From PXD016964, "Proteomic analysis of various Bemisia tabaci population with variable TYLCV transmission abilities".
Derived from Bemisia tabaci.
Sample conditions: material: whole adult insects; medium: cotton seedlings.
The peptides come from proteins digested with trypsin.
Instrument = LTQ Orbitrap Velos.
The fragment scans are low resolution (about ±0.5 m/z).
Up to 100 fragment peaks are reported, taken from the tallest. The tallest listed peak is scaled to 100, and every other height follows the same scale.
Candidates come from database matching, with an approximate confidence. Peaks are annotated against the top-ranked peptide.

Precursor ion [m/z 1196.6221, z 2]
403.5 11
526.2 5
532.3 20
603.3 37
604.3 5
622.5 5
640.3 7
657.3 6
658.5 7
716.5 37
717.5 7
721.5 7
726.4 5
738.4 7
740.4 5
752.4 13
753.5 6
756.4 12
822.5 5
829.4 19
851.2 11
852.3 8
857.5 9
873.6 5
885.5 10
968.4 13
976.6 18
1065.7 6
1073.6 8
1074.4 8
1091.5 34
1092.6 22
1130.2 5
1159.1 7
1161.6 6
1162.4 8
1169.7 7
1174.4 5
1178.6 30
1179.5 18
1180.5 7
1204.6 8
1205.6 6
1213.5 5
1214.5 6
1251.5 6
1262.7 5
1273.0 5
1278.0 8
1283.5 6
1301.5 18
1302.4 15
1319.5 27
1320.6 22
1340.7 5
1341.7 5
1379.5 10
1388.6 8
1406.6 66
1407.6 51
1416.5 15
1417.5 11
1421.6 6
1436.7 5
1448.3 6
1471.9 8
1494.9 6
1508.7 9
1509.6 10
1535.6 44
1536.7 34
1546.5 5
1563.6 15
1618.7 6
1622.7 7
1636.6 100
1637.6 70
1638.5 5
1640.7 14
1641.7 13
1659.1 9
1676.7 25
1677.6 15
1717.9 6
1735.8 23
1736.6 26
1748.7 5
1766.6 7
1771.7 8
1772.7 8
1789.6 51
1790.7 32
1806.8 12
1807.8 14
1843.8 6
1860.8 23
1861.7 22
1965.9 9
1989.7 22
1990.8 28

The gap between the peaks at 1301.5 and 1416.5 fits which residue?
The residue matching the gap of 115.0 is aspartate (D), residue mass 115.0.

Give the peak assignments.
* 532.3 = y4
* 603.3 = y5
* 604.3 = y5 isotope
* 640.3 = b7-NH3
* 657.3 = b7
* 716.5 = y6
* 717.5 = y6 isotope
* 738.4 = b8-H2O
* 756.4 = b8
* 829.4 = y7
* 857.5 = b9
* 968.4 = b10-H2O
* 976.6 = y8
* 1091.5 = y9
* 1092.6 = y9 isotope
* 1204.6 = y10
* 1205.6 = y10 isotope
* 1283.5 = b13-H2O
* 1301.5 = b13
* 1302.4 = b13 isotope
* 1319.5 = y11
* 1320.6 = y11 isotope
* 1388.6 = y12-H2O or a14
* 1406.6 = y12
* 1407.6 = y12 isotope
* 1416.5 = b14
* 1417.5 = b14 isotope
* 1535.6 = y13
* 1536.7 = y13 isotope
* 1546.5 = b15-NH3
* 1563.6 = b15
* 1618.7 = y14-H2O
* 1636.6 = y14
* 1637.6 = y14 isotope
* 1676.7 = b16
* 1677.6 = b16 isotope
* 1735.8 = y15
* 1736.6 = y15 isotope
* 1771.7 = b17-H2O
* 1789.6 = b17
* 1790.7 = b17 isotope
* 1806.8 = y16
* 1807.8 = y16 isotope
* 1843.8 = b18-NH3
* 1860.8 = b18
* 1861.7 = b18 isotope
* 1989.7 = b19
* 1990.8 = b19 isotope

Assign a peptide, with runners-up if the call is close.
NIISSAAVTESDIDFLLAELDR, 0.99

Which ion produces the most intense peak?
At m/z 1636.6 the ion is y14, which denotes the last 14 residues (TESDIDFLLAELDR), charge 1+.

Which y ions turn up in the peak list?
y4, y5, y6, y7, y8, y9, y10, y11, y12, y13, y14, y15 and y16.

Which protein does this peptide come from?
Glutamate decarboxylase (BEMITA_LOCUS4122, A0A9P0CAC2), residues 484 to 505.